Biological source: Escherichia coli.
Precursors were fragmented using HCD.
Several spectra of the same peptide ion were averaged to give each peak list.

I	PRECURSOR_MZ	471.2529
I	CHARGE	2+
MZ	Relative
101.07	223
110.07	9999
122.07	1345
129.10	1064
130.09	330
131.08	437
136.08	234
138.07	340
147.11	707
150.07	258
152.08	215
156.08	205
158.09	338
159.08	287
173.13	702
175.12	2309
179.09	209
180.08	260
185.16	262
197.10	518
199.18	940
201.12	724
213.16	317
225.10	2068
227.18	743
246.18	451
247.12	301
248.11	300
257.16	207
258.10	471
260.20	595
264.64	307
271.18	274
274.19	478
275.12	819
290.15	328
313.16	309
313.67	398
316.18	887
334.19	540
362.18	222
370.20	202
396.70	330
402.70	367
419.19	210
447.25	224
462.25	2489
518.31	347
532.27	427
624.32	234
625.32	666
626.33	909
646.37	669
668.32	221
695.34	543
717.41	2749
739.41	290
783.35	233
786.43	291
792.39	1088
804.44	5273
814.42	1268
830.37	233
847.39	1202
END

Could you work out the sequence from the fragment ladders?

Neutral mass 940.491 Da (precursor m/z 471.2529, 2+).

We read the y series from the C-terminus, starting from water plus a proton (19.018):
y1 175.12: +156.10 = R
y2 274.19: +99.07 = V
y4 518.31: +244.12 = a gap that could be F + P, or L/I + M
y5 646.37: +128.06 = Q
y6 717.41: +71.04 = A
y7 804.44: +87.03 = S
Final y -> MH+: 137.06 = H

Beginning at a proton (1.007), read the b ions from the N-terminus:
b2 225.10: +224.09 = a gap that could be H + S
b? 668.32: +443.22 = a gap (residues unknown)
Subtract the last b ion from the whole peptide (MH+, less water): 255.17 = a gap that could be R + V

These singly charged ions give only part of the sequence: HSAQ[244.12 Da]VR.

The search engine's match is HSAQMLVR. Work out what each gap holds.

ML accounts for the 244.12 gap (calc. 244.125).
The peptide's calculated mass is 940.491 Da.

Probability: 0.99
Labelled peaks: [(175.12, "y1+"), (274.19, "y2+"), (518.31, "y4+"), (646.37, "y5+"), (717.41, "y6+"), (804.44, "y7+"), (225.10, "b2+"), (668.32, "b6+"), (158.09, "y1-NH3+"), (257.16, "y2-NH3+"), (786.43, "y7-H2O+"), (197.10, "a2+"), (462.25, "precursor-H2O++"), (131.08, "internal-SA-CO"), (159.08, "internal-SA"), (185.16, "internal-LV-CO"), (213.16, "internal-LV"), (101.07, "imm. Q"), (110.07, "imm. H")]